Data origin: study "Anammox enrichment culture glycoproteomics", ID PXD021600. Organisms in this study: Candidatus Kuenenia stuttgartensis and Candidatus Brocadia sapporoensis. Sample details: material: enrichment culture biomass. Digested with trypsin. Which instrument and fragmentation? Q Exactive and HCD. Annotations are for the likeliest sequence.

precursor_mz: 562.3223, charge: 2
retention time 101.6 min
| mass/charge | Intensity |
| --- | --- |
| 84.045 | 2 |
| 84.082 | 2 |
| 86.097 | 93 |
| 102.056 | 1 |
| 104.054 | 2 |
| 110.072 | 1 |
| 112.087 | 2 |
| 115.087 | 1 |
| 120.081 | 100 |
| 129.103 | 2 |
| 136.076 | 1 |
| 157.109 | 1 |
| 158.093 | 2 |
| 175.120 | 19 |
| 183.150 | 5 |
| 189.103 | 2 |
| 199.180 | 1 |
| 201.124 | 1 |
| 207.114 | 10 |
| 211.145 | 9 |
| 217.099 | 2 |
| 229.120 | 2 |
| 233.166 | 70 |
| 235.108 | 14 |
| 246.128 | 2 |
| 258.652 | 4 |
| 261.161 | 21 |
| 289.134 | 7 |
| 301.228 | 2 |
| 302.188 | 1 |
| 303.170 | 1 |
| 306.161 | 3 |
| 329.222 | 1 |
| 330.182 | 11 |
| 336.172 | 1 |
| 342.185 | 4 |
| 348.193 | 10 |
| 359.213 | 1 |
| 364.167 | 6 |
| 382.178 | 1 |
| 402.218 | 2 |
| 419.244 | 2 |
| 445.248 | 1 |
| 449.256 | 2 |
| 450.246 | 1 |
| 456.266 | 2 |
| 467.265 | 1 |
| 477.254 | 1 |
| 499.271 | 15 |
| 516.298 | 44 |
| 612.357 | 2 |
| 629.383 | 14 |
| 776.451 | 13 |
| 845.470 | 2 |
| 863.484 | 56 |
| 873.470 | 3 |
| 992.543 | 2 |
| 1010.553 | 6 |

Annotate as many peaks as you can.
86.097 [imm. L/I], 104.054 [imm. M], 112.087 [imm. R-NH3], 120.081 [imm. F], 157.109 [y_1-H2O], 158.093 [y_1-NH3], 175.120 [y_1], 183.150 [int(LP-CO)], 207.114 [int(FS-CO)], 211.145 [int(LP)], 217.099 [int(FS-H2O)], 233.166 [a_2], 235.108 [int(FS)], 258.652 [y_4²⁺], 261.161 [b_2], 289.134 [y_2-NH3], 306.161 [y_2], 330.182 [b_3-H2O], 342.185 [int(PLM)], 348.193 [b_3], 364.167 [int(FSF-H2O)], 382.178 [int(FSF)], 402.218 [y_3-NH3], 419.244 [y_3], 445.248 [int(SFLP)], 477.254 [b_4-H2O], 499.271 [y_4-NH3], 516.298 [y_4], 612.357 [y_5-NH3], 629.383 [y_5], 776.451 [y_6], 845.470 [y_7-H2O], 863.484 [y_7], 992.543 [y_8-H2O], 1010.553 [y_8]

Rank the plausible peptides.
LFSFLPLMR
Probability correct: 0.99
Alternatives: none

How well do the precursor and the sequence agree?
Theoretical m/z 562.3203; mass error +3.6 ppm.

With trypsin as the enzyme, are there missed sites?
Zero.

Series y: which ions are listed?
y1, y2, y3, y4, y5, y6, y7 and y8.

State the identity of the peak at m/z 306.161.
At m/z 306.161 the ion is y_2, which denotes the last 2 residues (MR), charge 1+.